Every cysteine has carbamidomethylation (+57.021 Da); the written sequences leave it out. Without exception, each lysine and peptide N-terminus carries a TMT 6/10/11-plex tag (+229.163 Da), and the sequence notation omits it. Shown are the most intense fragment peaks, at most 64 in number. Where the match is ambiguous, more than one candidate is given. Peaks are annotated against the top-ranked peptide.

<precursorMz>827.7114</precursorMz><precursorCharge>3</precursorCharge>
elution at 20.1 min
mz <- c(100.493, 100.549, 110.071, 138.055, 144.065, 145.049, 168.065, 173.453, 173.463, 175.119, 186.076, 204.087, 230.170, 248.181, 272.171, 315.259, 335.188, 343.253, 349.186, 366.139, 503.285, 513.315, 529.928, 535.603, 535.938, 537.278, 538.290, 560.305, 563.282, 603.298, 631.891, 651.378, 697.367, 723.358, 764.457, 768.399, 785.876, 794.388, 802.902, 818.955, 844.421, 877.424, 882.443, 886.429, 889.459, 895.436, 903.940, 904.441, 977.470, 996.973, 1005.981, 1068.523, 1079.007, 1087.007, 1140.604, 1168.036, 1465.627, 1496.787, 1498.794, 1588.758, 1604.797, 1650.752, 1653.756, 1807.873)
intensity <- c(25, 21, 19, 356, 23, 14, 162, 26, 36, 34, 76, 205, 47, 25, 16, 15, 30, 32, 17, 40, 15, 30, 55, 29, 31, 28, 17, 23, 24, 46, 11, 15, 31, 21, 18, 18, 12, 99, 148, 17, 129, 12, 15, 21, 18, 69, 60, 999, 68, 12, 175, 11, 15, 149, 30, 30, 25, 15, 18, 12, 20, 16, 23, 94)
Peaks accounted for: 175.119 [y1+ +R] | 537.278 [y4+ +SQF] | 723.358 [y5+ +W] | 343.253 [b1+ +L] | 503.285 [b2+ +C] | 560.305 [b3+ +G] | 697.367 [b4+ +H] | 349.186 [b4++] | 768.399 [b5+ +A] | 882.443 [b6+ +N] | 1068.523 [b7+ +W] | 315.259 [a1+] | 138.055 [HexNAc fragment oxonium] | 144.065 [HexNAc fragment oxonium] | 168.065 [HexNAc-2H2O oxonium] | 186.076 [HexNAc-H2O oxonium] | 204.087 [HexNAc oxonium] | 366.139 [HexHexNAc oxonium] | 535.603 [Y0+++] | 603.298 [Y1+++] | 802.902 [Y0++] | 904.441 [Y1++] | 977.470 [Y1+Fuc++] | 1005.981 [Y2++] | 1079.007 [Y2+Fuc++] | 1087.007 [Y3++] | 1168.036 [Y4++] | 1604.797 [Y0+] | 1807.873 [Y1+] | 110.071 [H immonium] | 230.170 [cleaved tag] | 535.938 [Y0+++ iso1]
ID: LCGHAN[Glycan:HexNAc2Hex2Fuc1]WSQFR
Confidence: 0.90
Lower-ranked matches: none
PTMs: an N-glycan of composition HexNAc2Hex2Fuc1 on N6
Formula: C102[13C]4H162N23[15N]O42S
Share of listed intensity explained: 76%
Bonds covered: 8 of 10

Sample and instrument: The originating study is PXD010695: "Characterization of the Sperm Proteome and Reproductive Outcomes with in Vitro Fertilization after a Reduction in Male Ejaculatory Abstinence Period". Species of origin: Homo sapiens. The sample: material: sperm from semen; clinical group: normal. Enzymatic digestion was performed using trypsin. Acquisition details: instrument Orbitrap Fusion, fragmentation HCD.